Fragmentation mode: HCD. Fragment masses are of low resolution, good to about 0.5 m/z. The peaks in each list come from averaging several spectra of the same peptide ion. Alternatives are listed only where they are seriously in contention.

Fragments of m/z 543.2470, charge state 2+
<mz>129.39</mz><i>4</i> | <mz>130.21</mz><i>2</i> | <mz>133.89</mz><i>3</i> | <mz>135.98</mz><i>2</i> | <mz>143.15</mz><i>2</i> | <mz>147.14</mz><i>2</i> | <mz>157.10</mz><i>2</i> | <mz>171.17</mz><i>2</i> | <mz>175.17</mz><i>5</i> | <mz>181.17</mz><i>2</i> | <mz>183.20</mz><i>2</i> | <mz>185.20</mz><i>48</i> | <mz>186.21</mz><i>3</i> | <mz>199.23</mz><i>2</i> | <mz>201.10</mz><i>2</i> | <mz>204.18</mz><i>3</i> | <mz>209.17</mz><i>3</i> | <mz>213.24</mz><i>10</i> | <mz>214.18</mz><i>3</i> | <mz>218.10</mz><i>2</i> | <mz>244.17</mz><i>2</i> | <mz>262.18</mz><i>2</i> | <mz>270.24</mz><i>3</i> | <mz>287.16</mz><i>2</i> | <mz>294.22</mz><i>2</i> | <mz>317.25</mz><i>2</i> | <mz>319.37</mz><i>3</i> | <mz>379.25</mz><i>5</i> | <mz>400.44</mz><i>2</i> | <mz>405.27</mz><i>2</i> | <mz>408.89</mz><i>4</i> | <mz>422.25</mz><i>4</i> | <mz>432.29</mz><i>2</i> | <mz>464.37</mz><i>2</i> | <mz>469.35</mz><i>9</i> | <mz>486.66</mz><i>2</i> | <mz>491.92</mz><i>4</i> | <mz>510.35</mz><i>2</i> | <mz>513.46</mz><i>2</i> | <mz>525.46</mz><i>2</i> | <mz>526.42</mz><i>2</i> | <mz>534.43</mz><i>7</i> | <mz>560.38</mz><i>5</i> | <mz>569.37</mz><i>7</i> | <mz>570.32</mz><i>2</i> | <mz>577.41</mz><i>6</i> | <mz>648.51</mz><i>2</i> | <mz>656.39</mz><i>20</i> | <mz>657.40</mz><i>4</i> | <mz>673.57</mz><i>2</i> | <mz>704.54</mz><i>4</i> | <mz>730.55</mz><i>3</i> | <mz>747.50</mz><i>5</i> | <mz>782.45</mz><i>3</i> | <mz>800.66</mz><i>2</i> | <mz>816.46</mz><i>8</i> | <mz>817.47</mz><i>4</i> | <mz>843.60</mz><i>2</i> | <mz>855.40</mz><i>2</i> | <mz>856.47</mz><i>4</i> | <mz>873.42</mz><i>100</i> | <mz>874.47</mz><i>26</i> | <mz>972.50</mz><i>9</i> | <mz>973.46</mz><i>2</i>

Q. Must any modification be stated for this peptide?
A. Yes. Mods: carbamidomethylation on C4 and carbamidomethylation on C7.

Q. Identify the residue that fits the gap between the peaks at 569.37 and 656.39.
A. Measured gap 87.02 versus residue mass 87.03: a match to serine (S).

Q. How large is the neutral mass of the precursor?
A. 1084.479 Da, the result of (m/z minus 1.00728) times 2.

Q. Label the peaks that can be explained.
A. y7+ at 873.42, a2+ at 185.20, y7+ iso1 at 874.47, y5+ at 656.39, b2+ at 213.24, y8+ at 972.50, y6+ at 816.46, prec-H2O++ at 534.43, y4+ at 569.37, y1+ at 175.17, y7-NH3+ at 856.47, y3+ at 422.25, y5+ iso1 at 657.40, y6++ at 408.89, y6+ iso1 at 817.47, b3+ at 270.24, y2+ at 262.18, y8+ iso1 at 973.46, y1-H2O+ at 157.10, y7-H2O+ at 855.40, y3-NH3+ at 405.27, y4+ iso1 at 570.32

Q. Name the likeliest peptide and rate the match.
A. {"LVGC(cam)SFC(cam)SR": "high"}

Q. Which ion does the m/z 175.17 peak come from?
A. The signal at m/z 175.17 corresponds to y1+, namely the last residue (R), charge 1+.